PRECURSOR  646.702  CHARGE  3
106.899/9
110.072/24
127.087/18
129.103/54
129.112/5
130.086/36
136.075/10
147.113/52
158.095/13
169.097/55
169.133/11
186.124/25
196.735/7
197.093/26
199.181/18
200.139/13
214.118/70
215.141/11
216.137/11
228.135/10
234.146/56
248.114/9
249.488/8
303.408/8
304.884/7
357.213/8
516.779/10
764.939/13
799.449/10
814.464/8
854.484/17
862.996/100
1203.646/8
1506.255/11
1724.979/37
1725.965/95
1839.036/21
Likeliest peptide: VNPVGLRIGVIRDWESK, probability 0.90
PTMs: none; Chemical formula: C87H144N26O24; Explained intensity: 60%; Bonds covered: 7 of 16; Source protein: Small ribosomal subunit protein uS3 (rpsC, P21465); Position in protein: 5-21; Neutral mass: 1937.084 Da
Fragment ions:
106.899/9 [?]
110.072/24 [?]
127.087/18 [?]
129.103/54 [y1-H2O+]
129.112/5 [imm R]
130.086/36 [y1-NH3+]
136.075/10 [?]
147.113/52 [y1+]
158.095/13 [?]
169.097/55 [?]
169.133/11 [?]
186.124/25 [a2+]
196.735/7 [?]
197.093/26 [b2-NH3+]
199.181/18 [?]
200.139/13 [?]
214.118/70 [b2+]
215.141/11 [?]
216.137/11 [y2-H2O+]
228.135/10 [?]
234.146/56 [y2+]
248.114/9 [?]
249.488/8 [?]
303.408/8 [?]
304.884/7 [?]
357.213/8 [?]
516.779/10 [y8++]
764.939/13 [y13++]
799.449/10 [?]
814.464/8 [y14++]
854.484/17 [y15-NH3++]
862.996/100 [y15++]
1203.646/8 [?]
1506.255/11 [?]
1724.979/37 [y15+]
1725.965/95 [?]
1839.036/21 [y16+]

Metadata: This one is from Bacillus subtilis subsp. subtilis str. 168. Proteins were digested with trypsin. Instrument for these spectra: Q Exactive.